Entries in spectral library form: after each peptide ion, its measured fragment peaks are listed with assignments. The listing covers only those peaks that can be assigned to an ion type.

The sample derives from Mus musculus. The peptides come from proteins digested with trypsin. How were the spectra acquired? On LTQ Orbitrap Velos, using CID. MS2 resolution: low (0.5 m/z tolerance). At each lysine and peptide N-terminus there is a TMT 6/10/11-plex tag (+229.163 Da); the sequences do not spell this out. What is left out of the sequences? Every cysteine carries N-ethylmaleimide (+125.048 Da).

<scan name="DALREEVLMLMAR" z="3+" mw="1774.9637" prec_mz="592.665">
<mz>175.1 343.3 345.2 377.3 407.8 416.4 463.4 472.3 490.3 521.8 529.4 546.3 578.5 586.7 604.4 621.4 622.4 643.9 668.4 680.9 700.5 716.5 734.4 735.4 765.9 797.4 801.4 814.5 833.5 834.5 926.5 962.5 1091.5</mz>
<RelativeIntensity>4 18 17 8 13 8 20 56 17 12 14 4 34 12 6 29 5 70 10 4 100 77 34 5 53 10 38 7 34 6 17 10 14</RelativeIntensity>
<ion>"y1" "b4^2" "b1" "y3" "b5^2" "b2" "b6-18^2" "b6^2 or y4-18" "y4" "b7^2" "b3" "y9^2" "b8^2" "prec-18^3" "y5-17" "y5" "y5 iso1" "b9^2" "b4-17" "y11^2" "b10^2" "y12^2" "y6" "y6 iso1" "b11^2" "b5-17" "b12^2" "b5" "y7" "y7 iso1" "b6-17" "y8" "y9"</ion>
</scan>
How sure: 99%

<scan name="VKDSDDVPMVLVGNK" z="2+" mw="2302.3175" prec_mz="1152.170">
<mz>473.3 490.4 547.4 548.4 646.4 647.4 686.6 759.5 801.5 802.5 858.6 988.4 1003.5 1004.6 1086.6 1087.6 1101.6 1118.5 1185.6 1217.6 1218.6 1300.7 1502.7 1544.9 1657.9 1757.0</mz>
<RelativeIntensity>5 5 42 11 17 9 7 19 48 20 5 17 45 34 49 42 5 100 64 41 33 32 21 13 8 11</RelativeIntensity>
<ion>"y2-17" "y2" "y3" "y3 iso1" "y4" "y4 iso1" "b2" "y5" "b3" "b3 iso1" "y6" "y14^2" "b5" "b5 iso1" "y8" "y8 iso1" "b6-17" "b6" "y9" "b7" "b7 iso1" "y10" "y12" "b10" "b11" "b12"</ion>
</scan>
How sure: 99%